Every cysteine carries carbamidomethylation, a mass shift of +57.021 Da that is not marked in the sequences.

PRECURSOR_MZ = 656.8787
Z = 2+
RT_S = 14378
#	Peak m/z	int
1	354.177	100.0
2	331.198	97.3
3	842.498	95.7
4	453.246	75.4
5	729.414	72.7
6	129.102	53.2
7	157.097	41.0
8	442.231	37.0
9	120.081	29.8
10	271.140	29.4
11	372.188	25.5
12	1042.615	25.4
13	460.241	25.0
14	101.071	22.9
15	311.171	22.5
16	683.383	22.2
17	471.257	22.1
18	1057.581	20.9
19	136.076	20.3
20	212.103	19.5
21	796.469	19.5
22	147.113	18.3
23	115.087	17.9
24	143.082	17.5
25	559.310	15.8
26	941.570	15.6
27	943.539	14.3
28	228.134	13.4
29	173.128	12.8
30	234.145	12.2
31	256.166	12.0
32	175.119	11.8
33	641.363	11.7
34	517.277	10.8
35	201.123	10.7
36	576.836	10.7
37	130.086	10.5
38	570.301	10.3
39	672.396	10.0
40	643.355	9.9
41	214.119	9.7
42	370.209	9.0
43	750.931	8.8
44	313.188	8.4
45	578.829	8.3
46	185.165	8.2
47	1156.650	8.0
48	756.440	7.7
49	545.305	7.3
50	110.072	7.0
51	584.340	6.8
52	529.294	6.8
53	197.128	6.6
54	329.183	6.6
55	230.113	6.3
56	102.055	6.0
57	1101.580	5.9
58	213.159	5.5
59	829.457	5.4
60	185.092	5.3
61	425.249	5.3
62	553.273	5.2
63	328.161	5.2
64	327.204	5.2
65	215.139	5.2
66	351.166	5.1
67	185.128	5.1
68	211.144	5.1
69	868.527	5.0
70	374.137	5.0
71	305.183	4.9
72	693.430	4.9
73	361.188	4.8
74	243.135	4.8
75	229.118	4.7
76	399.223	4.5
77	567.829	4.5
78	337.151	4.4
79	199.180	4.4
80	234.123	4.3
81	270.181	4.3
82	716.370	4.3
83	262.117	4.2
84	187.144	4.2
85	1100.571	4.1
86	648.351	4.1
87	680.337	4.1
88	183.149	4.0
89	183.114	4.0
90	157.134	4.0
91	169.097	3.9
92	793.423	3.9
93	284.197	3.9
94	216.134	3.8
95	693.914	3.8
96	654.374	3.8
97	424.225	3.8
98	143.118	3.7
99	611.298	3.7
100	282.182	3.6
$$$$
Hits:
#1 [Carbamyl]-VQTVLGLVEPSK (99%)
Mods: carbamylation on the N-terminus | Elemental formula: C58H101N15O19 | Precursor error: +2.3 ppm | Species: Homo sapiens | Neutral mass: 1311.743 Da | Residues the ladder does not order: none
Fragment matches: 101.07 -> imm(Q), 102.06 -> imm(E), 115.09 -> a1, 129.10 -> y1-H2O, 130.09 -> y1-NH3, 143.08 -> b1, 147.11 -> y1, 157.10 -> PS-CO internal, 173.13 -> TV-CO internal, 183.11 -> TV-H2O internal, 185.09 -> PS internal, 185.17 -> VL-CO internal, 201.12 -> TV internal, 212.10 -> QT-H2O internal, 213.16 -> VL internal, 216.13 -> y2-H2O, 229.12 -> VE internal, 230.11 -> QT internal, 234.15 -> y2, 270.18 -> VLG internal, 271.14 -> b2, 284.20 -> LGL internal, 311.17 -> QTV-H2O internal, 313.19 -> y3-H2O, 329.18 -> QTV internal, 331.20 -> y3, 354.18 -> b3-H2O, 372.19 -> b3, 399.22 -> GLVE internal, 442.23 -> y4-H2O, 453.25 -> b4-H2O, 460.24 -> y4, 471.26 -> b4, 559.31 -> y5, 576.84 -> y11-H2O²⁺, 584.34 -> b5, 641.36 -> b6, 672.40 -> y6, 729.41 -> y7, 842.50 -> y8, 941.57 -> y9, 1042.62 -> y10

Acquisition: Organism: Homo sapiens. Experimental condition: material: cell line; strain: SNU119. The protease here was trypsin. Fragmentation type: HCD.